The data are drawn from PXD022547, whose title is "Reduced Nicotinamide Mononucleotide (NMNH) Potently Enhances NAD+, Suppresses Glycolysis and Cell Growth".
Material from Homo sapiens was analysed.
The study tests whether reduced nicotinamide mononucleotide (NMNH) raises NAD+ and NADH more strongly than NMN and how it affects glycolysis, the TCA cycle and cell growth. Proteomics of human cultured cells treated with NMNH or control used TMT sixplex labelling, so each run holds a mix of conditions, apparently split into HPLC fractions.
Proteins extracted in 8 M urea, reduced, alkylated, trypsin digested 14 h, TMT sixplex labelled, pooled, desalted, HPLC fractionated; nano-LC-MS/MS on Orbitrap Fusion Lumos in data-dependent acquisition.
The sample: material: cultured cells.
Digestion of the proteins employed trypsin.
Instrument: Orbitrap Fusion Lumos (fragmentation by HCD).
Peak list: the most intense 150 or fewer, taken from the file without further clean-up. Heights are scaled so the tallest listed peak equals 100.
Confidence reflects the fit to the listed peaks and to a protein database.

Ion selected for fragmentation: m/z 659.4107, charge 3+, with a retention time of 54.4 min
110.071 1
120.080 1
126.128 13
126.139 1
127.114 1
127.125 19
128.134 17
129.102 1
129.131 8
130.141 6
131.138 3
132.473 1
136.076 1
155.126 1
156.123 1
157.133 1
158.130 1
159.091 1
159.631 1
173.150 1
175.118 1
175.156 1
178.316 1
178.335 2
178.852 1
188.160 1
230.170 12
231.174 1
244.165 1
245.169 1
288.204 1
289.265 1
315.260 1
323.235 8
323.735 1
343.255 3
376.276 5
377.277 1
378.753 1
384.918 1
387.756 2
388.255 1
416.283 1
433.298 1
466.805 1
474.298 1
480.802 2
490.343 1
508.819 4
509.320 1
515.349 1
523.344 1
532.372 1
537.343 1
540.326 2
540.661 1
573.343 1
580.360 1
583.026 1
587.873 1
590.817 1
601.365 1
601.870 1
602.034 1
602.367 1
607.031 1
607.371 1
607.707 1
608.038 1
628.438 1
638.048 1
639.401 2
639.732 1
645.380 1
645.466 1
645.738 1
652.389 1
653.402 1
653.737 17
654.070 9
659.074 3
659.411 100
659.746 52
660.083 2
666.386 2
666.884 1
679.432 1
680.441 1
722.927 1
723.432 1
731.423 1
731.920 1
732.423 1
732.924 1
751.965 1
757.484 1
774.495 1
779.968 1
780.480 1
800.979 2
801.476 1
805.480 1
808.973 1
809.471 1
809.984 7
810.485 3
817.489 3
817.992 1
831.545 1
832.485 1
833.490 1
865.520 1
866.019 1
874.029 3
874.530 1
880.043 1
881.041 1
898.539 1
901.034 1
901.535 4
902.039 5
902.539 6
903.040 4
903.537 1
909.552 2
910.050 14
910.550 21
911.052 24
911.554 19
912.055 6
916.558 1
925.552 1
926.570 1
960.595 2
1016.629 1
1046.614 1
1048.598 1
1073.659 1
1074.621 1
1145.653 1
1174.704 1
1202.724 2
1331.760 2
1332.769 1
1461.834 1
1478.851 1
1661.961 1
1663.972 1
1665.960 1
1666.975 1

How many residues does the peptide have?
The peptide is 10 residues long.

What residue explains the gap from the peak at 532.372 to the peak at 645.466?
The distance between the peaks is 113.094, which fits the residue mass of leucine or isoleucine (L/I), 113.084.

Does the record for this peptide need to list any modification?
Yes. What should be reported: a TMT 6/10/11-plex tag on the N-terminus, a TMT 6/10/11-plex tag on K3 and a TMT 6/10/11-plex tag on K10.

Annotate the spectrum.
y1 +K[TMT6plex] 376.276 | y2 +R 532.372 | y3 +I 645.466 | y3 2+ 323.235 | y4 +E 774.495 | y4 2+ 387.756 | y6 +LE 1016.629 | y6 2+ 508.819 | y7 2+ +E 573.343 | y8 2+ +K[TMT6plex] 751.965 | y9 2+ +M 817.489 | b1 +[TMT6plex]-L 343.255 | b2 +M 474.298 | b3 +K[TMT6plex] 831.545 | b3 2+ 416.283 | b4 +E 960.595 | b4 2+ 480.802 | b5 2+ +L 537.343 | b6 +E 1202.724 | b6 2+ 601.870 | b7 +E 1331.760 | b7 2+ 666.386 | b8 2+ +I 722.927 | b9 2+ +R 800.979 | y2-NH3 515.349 | y3-NH3 628.438 | y4-NH3 757.484 | y4-H2O 2+ 378.753 | y9-NH3 2+ 808.973 | a1 315.260 | precursor-H2O 3+ 653.402 | precursor-NH3 3+ 653.737 | precursor 3+ 659.411 | intact tag 230.170 | reporter ion 126.128 | reporter ion 127.125 | reporter ion 128.134 | reporter ion 129.131 | reporter ion 130.141 | reporter ion 131.138 | intact tag iso1 231.174 | y3 2+ iso1 323.735 | y1 iso1 377.277 | y4 2+ iso1 388.255 | y6 2+ iso1 509.320 | b6 2+ iso1 602.367 | precursor-NH3 3+ iso1 654.070 | precursor 3+ iso1 659.746 | precursor 3+ iso2 660.083 | b7 2+ iso1 666.884 | b8 2+ iso1 723.432 | b9 2+ iso1 801.476 | y9-NH3 2+ iso1 809.471 | y9 2+ iso1 817.992 | b7 iso1 1332.769

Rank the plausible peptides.
[TMT6plex]-LMK[TMT6plex]ELEEIRK[TMT6plex]
Probability: 0.99

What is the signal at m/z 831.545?
The ion at m/z 831.545 is b3, corresponding to the first 3 residues (LMK), charge 1+.

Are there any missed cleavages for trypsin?
2 (after K3 and R9).

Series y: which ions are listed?
y1, y2, y3, y4, y6, y7, y8 and y9.